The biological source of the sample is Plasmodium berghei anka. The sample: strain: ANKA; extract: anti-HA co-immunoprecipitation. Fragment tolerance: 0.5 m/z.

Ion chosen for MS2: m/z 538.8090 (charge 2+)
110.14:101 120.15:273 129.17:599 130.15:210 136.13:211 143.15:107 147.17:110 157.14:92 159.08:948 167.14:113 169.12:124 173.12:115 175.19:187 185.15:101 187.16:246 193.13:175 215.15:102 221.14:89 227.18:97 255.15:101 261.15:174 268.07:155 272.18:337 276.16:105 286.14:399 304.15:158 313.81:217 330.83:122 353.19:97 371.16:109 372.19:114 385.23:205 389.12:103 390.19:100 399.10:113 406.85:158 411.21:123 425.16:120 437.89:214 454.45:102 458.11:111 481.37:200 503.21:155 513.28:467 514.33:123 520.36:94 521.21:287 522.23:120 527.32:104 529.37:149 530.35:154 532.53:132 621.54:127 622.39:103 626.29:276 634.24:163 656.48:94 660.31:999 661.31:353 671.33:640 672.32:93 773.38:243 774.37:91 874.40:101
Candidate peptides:
1. N(deam)STIFKIPR (0.99)
Mods: deamidation on N1; Molecular formula: C49H81N13O14; Theoretical neutral mass: 1075.6026 Da; Cleavages seen: 8 of 8; Observed mass: 1075.603 Da
Peak labels: 120.15 is imm F; 157.14 is y1-H2O; 175.19 is y1; 185.15 is b2-H2O; 255.15 is y2-NH3; 272.18 is y2; 276.16 is a3; 286.14 is b3-H2O; 304.15 is b3; 330.83 is y5 2+; 385.23 is y3; 399.10 is b4-H2O; 437.89 is y7 2+; 481.37 is y8 2+; 513.28 is y4; 514.33 is y4 iso1; 660.31 is y5; 661.31 is y5 iso1; 773.38 is y6; 774.37 is y6 iso1; 874.40 is y7